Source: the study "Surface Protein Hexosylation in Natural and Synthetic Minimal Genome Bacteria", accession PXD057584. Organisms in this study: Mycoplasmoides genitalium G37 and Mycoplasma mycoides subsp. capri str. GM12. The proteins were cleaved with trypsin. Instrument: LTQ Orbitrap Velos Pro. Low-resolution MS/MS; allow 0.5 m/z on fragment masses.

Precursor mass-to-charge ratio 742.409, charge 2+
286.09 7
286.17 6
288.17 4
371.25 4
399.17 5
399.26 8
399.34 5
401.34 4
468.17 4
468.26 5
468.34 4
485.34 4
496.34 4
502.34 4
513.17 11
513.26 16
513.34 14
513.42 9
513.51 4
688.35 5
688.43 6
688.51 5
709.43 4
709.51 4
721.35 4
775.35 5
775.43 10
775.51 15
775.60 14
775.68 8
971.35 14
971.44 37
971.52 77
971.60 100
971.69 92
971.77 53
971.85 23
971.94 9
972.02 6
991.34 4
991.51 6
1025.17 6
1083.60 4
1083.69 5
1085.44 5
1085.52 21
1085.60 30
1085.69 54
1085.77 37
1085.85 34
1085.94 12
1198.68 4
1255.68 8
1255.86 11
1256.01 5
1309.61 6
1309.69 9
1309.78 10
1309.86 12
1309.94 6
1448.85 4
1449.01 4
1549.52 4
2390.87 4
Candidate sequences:
  DLGLNPVSDATLIR: 99%
Chemical formula: C64H110N18O22
Calculated mass: 1482.8042 Da
Intensity explained: 28%
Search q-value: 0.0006
Precursor neutral mass: 1482.803 Da
Cleavage: one end was not made by the enzyme
Peaks accounted for:
ion	m/z
y2	288.17
y3	401.34
y4	502.34
y6	688.43
y7	775.51
y9	971.60
y10	1085.69
y11	1198.68
y12	1255.86
b3	286.09
b4	399.26
b5	513.26
b7	709.51
b11	1083.69
b13	1309.86
b5-NH3	496.34
a4	371.25